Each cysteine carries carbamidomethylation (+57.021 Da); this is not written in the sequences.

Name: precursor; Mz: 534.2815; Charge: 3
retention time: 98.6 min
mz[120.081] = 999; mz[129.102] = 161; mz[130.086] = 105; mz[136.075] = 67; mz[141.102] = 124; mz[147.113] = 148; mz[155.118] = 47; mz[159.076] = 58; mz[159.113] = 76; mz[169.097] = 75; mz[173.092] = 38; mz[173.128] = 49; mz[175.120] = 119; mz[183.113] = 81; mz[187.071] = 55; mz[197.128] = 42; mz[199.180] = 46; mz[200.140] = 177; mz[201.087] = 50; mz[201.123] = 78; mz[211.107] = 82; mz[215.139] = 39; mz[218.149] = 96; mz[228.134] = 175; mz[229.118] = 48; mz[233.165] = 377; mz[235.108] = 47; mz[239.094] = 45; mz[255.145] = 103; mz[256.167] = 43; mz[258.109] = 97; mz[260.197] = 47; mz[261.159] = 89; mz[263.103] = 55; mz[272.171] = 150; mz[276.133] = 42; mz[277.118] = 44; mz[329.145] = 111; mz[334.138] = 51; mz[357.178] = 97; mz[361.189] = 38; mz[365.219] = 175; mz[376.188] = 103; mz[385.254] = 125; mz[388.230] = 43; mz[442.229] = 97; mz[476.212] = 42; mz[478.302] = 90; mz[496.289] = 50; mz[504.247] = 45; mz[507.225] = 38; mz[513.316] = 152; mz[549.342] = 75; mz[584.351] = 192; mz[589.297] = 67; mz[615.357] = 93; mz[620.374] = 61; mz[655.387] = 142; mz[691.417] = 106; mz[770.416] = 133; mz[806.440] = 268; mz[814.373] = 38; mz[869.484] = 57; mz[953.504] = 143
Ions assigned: 175.12 [y1 +R], 272.17 [y2 +P], 385.25 [y3 +L], 513.32 [y4 +Q], 584.35 [y5 +A], 655.39 [y6 +A], 770.42 [y7 +D], 869.48 [y8 +V], 228.13 [b2 +NL], 357.18 [b3 +E], 504.25 [b4 +F], 255.15 [y2-NH3], 496.29 [y4-NH3], 211.11 [b2-NH3], 200.14 [a2], 159.08 [int DA-CO], 187.07 [int DA], 201.12 [int VE-CO], 229.12 [int VE], 258.11 [int DAA], 277.12 [int EF], 120.08 [F immonium]
Ranked matches:
  NLEFVEVDAAQLPR 99%
Monoisotopic mass: 1599.8257 Da; Mass error: -1.9 ppm; Backbone bonds with an ion: 11 of 13; Order not fixed by the main ion series: N1-L2, V5-E6
Likely also present: IFDAAALFAK (2+, m/z 533.80): 147.11 [y1], 218.15 [y2], 261.16 [b2], 365.22 [y3], 376.19 [b3], 478.30 [y4], 549.34 [y5], 589.30 [b6], 620.37 [y6], 691.42 [y7], 806.44 [y8], 953.50 [y9]

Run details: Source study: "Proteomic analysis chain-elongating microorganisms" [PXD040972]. Experimental condition: organism: Clostridium kluyveri-dominated enrichment culture; material: cell pellet; medium: mineral medium. Enzymatic digestion was performed using trypsin. Which instrument and fragmentation? Q Exactive and HCD.